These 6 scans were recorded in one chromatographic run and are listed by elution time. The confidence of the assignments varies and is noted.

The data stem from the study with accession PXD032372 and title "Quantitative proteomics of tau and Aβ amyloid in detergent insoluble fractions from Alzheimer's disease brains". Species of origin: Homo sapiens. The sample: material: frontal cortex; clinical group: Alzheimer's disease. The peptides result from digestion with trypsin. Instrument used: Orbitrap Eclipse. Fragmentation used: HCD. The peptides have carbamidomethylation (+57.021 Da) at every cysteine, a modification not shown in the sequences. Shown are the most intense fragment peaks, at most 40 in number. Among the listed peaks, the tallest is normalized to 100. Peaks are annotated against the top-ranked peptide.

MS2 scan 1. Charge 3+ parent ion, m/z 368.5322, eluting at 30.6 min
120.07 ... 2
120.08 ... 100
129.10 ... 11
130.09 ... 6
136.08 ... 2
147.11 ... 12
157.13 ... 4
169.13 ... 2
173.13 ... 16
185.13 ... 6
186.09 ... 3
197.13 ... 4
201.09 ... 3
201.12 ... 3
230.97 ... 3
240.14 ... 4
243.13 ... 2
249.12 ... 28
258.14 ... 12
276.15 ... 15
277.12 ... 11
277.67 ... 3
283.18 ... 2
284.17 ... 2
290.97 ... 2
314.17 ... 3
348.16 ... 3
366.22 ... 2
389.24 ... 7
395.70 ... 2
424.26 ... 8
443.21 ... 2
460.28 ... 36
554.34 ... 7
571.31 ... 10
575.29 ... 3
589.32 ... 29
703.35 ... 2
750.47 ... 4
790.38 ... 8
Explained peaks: 147.11 -> y_1; 284.17 -> y_2; 575.29 -> y_4; 703.35 -> y_5; 790.38 -> y_6; 395.70 -> y_6++; 201.12 -> b_2; 129.10 -> y_1-H2O; 130.09 -> y_1-NH3; 173.13 -> a_2; 136.08 -> imm Y
Rank 1: SLISQYQHK
ID confidence: fairly high, 90%
Calculated mass: 1102.5771 Da; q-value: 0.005; Residues the ladder does not order: S1-L2, Y6-Q7

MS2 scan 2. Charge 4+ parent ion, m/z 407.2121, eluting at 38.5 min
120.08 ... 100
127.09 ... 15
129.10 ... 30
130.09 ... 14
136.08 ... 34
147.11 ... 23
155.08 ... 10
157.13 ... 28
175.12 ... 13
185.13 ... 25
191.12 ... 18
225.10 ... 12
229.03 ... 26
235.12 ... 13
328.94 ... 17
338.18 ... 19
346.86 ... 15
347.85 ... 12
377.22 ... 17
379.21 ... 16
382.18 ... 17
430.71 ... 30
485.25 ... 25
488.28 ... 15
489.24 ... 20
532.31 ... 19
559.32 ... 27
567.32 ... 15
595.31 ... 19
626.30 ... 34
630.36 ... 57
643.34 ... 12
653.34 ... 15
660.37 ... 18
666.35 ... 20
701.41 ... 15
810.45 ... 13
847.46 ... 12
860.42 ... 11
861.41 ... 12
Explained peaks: 175.12 -> y_1; 489.24 -> y_4; 626.30 -> y_5; 382.18 -> y_6++; 860.42 -> y_7; 430.71 -> y_7++; 225.10 -> b_2; 338.18 -> b_3; 485.25 -> b_4; 653.34 -> b_6; 120.08 -> imm F
Rank 1: HSIFPALPHHGQER
ID confidence: high, 99%
Calculated mass: 1624.8223 Da; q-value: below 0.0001; Residues the ladder does not order: H1-S2, P5-A6, G11-E13

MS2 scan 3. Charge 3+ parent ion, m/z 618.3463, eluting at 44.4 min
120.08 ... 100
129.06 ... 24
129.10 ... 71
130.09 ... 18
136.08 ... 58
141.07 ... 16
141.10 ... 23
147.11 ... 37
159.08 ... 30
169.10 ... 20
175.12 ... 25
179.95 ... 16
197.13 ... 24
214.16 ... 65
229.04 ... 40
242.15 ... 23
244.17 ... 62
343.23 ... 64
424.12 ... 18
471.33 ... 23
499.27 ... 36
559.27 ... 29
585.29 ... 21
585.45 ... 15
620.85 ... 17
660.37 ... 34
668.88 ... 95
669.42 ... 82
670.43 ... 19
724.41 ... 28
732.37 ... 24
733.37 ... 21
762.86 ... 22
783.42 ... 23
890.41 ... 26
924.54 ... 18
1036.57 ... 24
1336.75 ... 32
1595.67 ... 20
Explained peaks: 147.11 -> y_1; 343.23 -> y_3; 471.33 -> y_4; 669.42 -> y_6; 1336.75 -> y_12; 668.88 -> y_12++; 242.15 -> b_2; 129.10 -> y_1-H2O; 130.09 -> y_1-NH3; 1036.57 -> y_9-NH3; 660.37 -> y_12-NH3++; 724.41 -> y_13-NH3++; 499.27 -> b_4-H2O; 783.42 -> b_7-NH3; 214.16 -> a_2; 197.13 -> int(PV); 120.08 -> imm F
Rank 1: QIFQPSVQQQPTKPVK
ID confidence: fairly high, 90%
Calculated mass: 1852.0207 Da; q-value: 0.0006; Residues the ladder does not order: Q1-I2, F3-Q4, P5-Q10, P11-T12, P14-V15

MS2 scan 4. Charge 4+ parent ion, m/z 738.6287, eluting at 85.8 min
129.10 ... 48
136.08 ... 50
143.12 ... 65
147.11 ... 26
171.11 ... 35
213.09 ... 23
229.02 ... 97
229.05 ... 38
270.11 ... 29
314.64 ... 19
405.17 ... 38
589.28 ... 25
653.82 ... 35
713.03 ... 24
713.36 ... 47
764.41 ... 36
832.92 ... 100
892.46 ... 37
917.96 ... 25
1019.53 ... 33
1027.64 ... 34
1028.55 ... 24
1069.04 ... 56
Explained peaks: 147.11 -> y_1; 1028.55 -> y_9; 832.92 -> y_15++; 1069.04 -> y_20++; 713.03 -> y_20+++; 171.11 -> b_2; 129.10 -> y_1-H2O; 143.12 -> a_2; 213.09 -> int(PD); 270.11 -> int(GPD); 136.08 -> imm Y; 713.36 -> y_20+++ isotope
Rank 1: GIIGPDYVTGSNLPSHSDIHISCLTGLK
ID confidence: low, 60%
Other candidates: other, low, 40%

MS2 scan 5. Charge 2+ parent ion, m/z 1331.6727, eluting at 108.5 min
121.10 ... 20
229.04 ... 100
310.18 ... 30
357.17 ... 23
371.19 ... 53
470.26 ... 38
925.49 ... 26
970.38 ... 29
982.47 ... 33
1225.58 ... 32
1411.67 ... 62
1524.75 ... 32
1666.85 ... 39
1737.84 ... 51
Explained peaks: 310.18 -> y_2; 982.47 -> y_9; 1225.58 -> y_11; 1411.67 -> y_12; 1524.75 -> y_13; 1737.84 -> y_16; 371.19 -> b_4; 470.26 -> b_5; 925.49 -> b_9
Rank 1: ELGAVIDQVAAALWDQGSTNEALYK
ID confidence: fairly high, 90%
Calculated mass: 2661.3286 Da; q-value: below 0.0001; Residues the ladder does not order: E1-A4, I6-V9, D15-Q16, G17-L23, Y24-K25

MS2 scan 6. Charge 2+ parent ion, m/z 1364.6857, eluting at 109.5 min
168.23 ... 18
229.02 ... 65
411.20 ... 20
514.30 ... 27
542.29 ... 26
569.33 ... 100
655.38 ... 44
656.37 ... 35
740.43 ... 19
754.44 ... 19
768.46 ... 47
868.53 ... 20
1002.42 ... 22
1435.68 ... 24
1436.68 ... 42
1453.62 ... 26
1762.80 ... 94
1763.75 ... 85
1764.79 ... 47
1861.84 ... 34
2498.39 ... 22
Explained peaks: 569.33 -> y_5; 656.37 -> y_6; 1762.80 -> y_15; 1861.84 -> y_16; 542.29 -> b_7; 655.38 -> b_8; 768.46 -> b_9; 411.20 -> b_6-H2O; 514.30 -> a_7
Rank 1: SGVAGGILLVVPNVMGMMCWSPPLDK
ID confidence: fairly high, 90%
Calculated mass: 2727.3620 Da; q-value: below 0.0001; Residues the ladder does not order: S1-I7, P12-W20, P22-K26